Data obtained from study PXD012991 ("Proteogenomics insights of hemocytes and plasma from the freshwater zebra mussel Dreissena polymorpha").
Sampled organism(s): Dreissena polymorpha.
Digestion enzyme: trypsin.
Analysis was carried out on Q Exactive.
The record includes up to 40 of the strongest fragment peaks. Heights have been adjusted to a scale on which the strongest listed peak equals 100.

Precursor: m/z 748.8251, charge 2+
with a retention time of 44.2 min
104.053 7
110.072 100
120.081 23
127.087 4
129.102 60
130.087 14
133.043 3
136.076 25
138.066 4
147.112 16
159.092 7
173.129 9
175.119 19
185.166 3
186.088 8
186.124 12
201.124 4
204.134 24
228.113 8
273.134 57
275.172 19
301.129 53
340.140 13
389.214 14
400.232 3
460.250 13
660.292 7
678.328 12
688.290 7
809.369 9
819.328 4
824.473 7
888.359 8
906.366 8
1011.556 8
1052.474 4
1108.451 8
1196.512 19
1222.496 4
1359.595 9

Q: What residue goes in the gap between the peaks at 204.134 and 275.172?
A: It works out to 71.038, which fits alanine (A) (residue mass 71.037).

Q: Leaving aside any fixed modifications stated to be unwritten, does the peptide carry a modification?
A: Nope.

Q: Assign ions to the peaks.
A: 147.112 = y1 +K, 204.134 = y2 +G, 275.172 = y3 +A, 389.214 = y4 +N, 460.250 = y5 +A, 678.328 = y7 +SM, 809.369 = y8 +M, 1052.474 = y10 +GW, 1196.512 = y12 +GS, 1359.595 = y13 +Y, 301.129 = b2 +HY, 688.290 = b6, 819.328 = b7 +M, 906.366 = b8 +S, 1108.451 = b10 +MA, 1222.496 = b11 +N, 129.102 = y1-H2O, 130.087 = y1-NH3, 186.124 = y2-H2O, 340.140 = b3-H2O, 888.359 = b8-H2O, 273.134 = a2, 660.292 = a6, 186.088 = AN internal, 104.053 = imm(M), 110.072 = imm(H), 136.076 = imm(Y), 159.092 = imm(W)

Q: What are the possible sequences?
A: HYGSGWMSMANAGK
Est. probability: 99%
Alternative assignments: n/a

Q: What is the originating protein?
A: Peptidyl-prolyl cis-trans isomerase (DPMN_109591, A0A9D4QN57), residues 122 to 135.

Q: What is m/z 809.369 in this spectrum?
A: That's y8 at m/z 809.369, in other words the last 8 residues (MSMANAGK), charge 1+.

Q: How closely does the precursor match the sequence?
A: Calc. m/z 748.8241, error +1.3 ppm.

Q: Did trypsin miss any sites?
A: There are none.